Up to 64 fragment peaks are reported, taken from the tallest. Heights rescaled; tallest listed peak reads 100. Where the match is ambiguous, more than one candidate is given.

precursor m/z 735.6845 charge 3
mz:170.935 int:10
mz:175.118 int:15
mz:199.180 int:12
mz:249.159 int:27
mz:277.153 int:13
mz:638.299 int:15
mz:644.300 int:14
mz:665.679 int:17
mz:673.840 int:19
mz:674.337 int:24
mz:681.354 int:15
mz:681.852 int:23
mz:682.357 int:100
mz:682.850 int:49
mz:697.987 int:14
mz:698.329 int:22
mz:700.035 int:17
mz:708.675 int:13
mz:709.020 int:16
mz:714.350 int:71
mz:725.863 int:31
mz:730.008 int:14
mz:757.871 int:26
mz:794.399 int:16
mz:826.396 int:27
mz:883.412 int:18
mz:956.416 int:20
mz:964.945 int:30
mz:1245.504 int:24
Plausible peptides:
#1 IYYNHSEYVGGM(ox)RETTLR, probability 90%
Modifications: oxidation on M12
Bond coverage: 7 of 17
Source protein: 50S ribosomal protein L13 (rplM, C0CVE2)
Location: 26-43
Measured neutral mass: 2204.032 Da
Order taken from the database: E7-L17
Peak labels: 175.118 -> y1+, 249.159 -> a2+, 277.153 -> b2+, 697.987 -> y17+++, 714.350 -> y12++, 725.863 -> y13-CH4SO++, 730.008 -> p-NH3+++, 757.871 -> y13++, 826.396 -> y14++, 883.412 -> y15++, 964.945 -> y16++

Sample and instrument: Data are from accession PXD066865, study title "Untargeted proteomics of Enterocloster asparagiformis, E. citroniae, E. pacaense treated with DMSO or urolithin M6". The sample: material: cell lysate; treatment: vehicle (DMSO); time: 4 h. Protease used: trypsin. Tandem mass spectra were obtained on Orbitrap Fusion.